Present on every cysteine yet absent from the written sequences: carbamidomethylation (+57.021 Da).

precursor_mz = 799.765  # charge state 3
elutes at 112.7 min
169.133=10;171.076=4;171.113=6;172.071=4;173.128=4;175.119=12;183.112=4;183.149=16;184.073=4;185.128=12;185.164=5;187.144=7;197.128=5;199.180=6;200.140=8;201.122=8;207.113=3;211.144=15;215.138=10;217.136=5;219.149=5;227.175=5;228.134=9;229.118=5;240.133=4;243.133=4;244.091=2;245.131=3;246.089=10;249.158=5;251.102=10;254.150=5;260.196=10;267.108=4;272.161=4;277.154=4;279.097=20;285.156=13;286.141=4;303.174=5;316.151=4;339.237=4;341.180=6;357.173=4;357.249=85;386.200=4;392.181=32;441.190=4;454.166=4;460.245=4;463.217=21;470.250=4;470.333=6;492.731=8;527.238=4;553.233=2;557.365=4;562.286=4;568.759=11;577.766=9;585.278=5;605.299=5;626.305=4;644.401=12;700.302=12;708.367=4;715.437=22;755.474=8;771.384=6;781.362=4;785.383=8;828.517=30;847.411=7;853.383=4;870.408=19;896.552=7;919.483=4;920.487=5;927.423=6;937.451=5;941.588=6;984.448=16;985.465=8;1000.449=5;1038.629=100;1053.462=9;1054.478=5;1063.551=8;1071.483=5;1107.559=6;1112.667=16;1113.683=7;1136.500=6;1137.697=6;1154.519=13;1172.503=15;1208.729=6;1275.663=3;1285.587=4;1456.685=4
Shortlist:
1. FVNHSDVAGGSTLGNILASSIPLK: 0.99
Modified residues: none
Elemental formula: C106H173N29O34
Share of listed intensity explained: 52%
Bond coverage: 15 of 23
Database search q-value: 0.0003
Measured neutral mass: 2396.273 Da
Order not fixed by the main ion series: F1-S5, V7-A8, T12-L13, G14-N15, L23-K24
Matched peaks:
ion	m/z
internal VA	171.113
internal GN	172.071
internal SI-CO	173.128
internal SI-H2O	183.112
internal IP-CO	183.149
internal LA	185.128
internal TL-CO	187.144
internal TL-H2O	197.128
internal IL-CO	199.180
internal NI-CO	200.140
internal SI	201.122
internal IP	211.144
internal TL	215.138
a2	219.149
internal IL	227.175
internal NI	228.134
internal TLG-H2O	254.150
y2	260.196
internal TLG	272.161
internal LGN	285.156
internal DVA	286.141
y3-H2O	339.237
y3	357.249
internal TLGN	386.200
internal NHSD	454.166
y4	470.333
b10(2+)	492.731
b11-H2O(2+)	527.238
y5	557.365
b12-H2O(2+)	577.766
b5	585.278
y6	644.401
b6	700.302
y7	715.437
b7-H2O	781.362
b16(2+)	785.383
y8	828.517
b8-NH3	853.383
b8	870.408
b9	927.423
b10	984.448
b11-H2O	1053.462
b11	1071.483
y11	1112.667
b12-H2O	1154.519
y12-NH3	1208.729
b15	1456.685

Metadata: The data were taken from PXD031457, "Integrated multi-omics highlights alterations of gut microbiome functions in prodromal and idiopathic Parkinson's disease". Multi-omics study (metagenomics, metatranscriptomics, metabolomics and metaproteomics) of fecal microbiomes from people with Parkinson's disease, people with idiopathic REM sleep behaviour disorder (a prodrome of Parkinson's disease) and healthy controls. These runs are label-free metaproteomics of stool samples, aimed at functional differences of the gut microbiome between the groups. Sample details: organism: human gut metagenome; material: feces. Digestion of the proteins employed trypsin. Spectra were acquired on Q Exactive HF.